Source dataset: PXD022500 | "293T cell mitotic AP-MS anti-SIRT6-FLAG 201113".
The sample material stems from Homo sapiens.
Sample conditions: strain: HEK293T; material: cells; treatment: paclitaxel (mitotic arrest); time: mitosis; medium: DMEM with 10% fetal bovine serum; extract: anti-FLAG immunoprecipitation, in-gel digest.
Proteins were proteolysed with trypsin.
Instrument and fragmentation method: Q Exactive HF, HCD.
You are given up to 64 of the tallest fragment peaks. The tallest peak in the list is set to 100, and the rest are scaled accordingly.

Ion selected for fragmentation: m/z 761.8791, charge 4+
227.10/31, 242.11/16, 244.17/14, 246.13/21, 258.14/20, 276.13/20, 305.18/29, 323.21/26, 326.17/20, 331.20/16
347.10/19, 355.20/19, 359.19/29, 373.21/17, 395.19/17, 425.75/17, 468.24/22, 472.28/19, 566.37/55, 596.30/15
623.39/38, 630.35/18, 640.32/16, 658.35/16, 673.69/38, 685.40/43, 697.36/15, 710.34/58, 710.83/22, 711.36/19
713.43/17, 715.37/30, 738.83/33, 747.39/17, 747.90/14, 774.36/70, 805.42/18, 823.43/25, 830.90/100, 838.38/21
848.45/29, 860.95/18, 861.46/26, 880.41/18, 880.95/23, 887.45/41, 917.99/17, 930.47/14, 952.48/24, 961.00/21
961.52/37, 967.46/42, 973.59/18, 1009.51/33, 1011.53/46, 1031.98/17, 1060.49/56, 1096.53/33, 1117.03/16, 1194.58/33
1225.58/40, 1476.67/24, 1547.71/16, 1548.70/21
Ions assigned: y3 (305.18), y4 (468.24), y5 (596.30), y6 (710.34), y7 (823.43), y8 (952.48), y10 (1096.53), y11 (1225.58), y13 (1476.67), y13++ (738.83), y14 (1547.71), y14++ (774.36), y15++ (830.90), y16++ (887.45), y17++ (967.46), y18++ (1031.98), y19++ (1060.49), y20++ (1117.03), b4 (373.21), b5 (472.28), b6 (658.35), b7 (715.37), y7-H2O (805.42), b4-H2O (355.20), b7-H2O (697.36), int. SAV (258.14), int. GEC[Carbamidomethyl] (347.10), int. TSAV (359.19)
Call: ITSAVWGPLGEC[Carbamidomethyl]IIAGH[Carbamidomethyl]ESGELNQYSAK
Reliability: likely
Runners-up: n/a
Neutral mass: 3043.487 Da